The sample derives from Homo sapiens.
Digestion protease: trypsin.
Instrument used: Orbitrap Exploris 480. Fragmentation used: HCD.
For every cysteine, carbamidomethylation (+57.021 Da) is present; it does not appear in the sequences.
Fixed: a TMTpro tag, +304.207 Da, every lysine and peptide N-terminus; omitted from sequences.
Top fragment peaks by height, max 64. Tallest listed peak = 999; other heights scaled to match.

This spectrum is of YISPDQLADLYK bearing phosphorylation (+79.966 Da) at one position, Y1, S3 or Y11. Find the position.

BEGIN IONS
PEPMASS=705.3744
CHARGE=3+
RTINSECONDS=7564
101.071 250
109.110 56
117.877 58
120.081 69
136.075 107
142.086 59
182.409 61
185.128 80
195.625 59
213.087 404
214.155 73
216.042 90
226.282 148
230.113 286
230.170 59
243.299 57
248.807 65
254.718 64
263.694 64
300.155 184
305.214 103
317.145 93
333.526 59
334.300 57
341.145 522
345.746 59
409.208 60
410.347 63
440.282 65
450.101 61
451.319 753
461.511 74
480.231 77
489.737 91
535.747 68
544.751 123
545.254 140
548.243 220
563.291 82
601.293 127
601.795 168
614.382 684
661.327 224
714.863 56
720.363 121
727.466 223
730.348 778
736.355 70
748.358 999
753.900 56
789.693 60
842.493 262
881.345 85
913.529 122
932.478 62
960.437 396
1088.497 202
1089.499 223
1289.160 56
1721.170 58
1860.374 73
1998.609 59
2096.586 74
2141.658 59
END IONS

The site turns out to be Y1: Y(ph)ISPDQLADLYK. The fragment evidence, b1 at 548.243 and b2 at 661.327, agrees with Y1 but not with S3. y2 at 614.382, b3 at 748.358 and b5 at 960.437 can be explained by Y1 but not by Y11.

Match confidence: high, 99%
Annotated peaks: 101.071 immonium Q; 136.075 immonium Y; 185.128 int(LA); 213.087 int(PD); 216.042 immonium Y(ph); 300.155 int(LAD); 305.214 whole tag; 341.145 int(PDQ); 451.319 y1; 548.243 b1; 614.382 y2; 661.327 b2; 720.363 a3; 727.466 y3; 730.348 b3-H2O; 748.358 b3; 842.493 y4; 913.529 y5; 960.437 b5; 1088.497 b6; 1089.499 b6 isotope